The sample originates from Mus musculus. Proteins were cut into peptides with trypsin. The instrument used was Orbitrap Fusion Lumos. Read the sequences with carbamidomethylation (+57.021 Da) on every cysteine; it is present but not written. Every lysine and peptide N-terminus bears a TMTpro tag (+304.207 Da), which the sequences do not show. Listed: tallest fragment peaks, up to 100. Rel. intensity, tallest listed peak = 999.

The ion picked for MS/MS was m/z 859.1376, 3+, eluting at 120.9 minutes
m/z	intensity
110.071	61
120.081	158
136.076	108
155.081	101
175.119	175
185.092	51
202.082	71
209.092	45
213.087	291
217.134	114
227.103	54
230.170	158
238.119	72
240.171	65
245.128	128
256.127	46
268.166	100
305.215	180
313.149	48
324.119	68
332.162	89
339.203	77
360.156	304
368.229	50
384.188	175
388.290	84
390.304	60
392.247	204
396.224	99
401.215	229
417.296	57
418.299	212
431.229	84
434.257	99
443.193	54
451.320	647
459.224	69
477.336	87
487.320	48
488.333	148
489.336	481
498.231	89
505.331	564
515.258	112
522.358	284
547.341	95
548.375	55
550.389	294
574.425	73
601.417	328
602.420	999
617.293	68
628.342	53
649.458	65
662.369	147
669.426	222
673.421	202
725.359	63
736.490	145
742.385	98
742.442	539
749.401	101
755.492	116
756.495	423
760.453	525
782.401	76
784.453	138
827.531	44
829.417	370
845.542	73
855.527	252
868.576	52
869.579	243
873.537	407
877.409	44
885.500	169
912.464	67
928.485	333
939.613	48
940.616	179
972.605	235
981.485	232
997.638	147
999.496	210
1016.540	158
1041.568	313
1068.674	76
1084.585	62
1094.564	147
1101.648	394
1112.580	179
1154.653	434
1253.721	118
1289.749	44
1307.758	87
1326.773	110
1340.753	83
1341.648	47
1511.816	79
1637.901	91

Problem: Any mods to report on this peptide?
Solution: No.

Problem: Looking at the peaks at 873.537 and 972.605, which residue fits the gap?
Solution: The match is valine (V): gap 99.068, residue mass 99.068.

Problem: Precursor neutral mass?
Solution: From (m/z − 1.00728) × 3 we get 2574.391 Da.

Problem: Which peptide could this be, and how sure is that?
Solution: SLPASLVEPDFVMTDFAK [99%]

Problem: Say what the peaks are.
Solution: y1 451.320 | y2 522.358 | y3 669.426 | y4 784.453 | y5 885.500 | y6 1016.540 | b1 392.247 | b2 505.331 | b4 673.421 | b5 760.453 | b6 873.537 | b7 972.605 | b8 1101.648 | b2-H2O 487.320 | b5-H2O 742.442 | b6-H2O 855.527 | a2 477.336 | a6 845.542 | PAS-H2O internal 238.119 | PAS internal 256.127 | VMT internal 332.162 | PDF internal 360.156 | PDFV internal 459.224 | immonium F 120.081 | intact tag 305.215

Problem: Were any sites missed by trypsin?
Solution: The peptide contains none.

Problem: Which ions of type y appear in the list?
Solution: y1, y2, y3, y4, y5 and y6.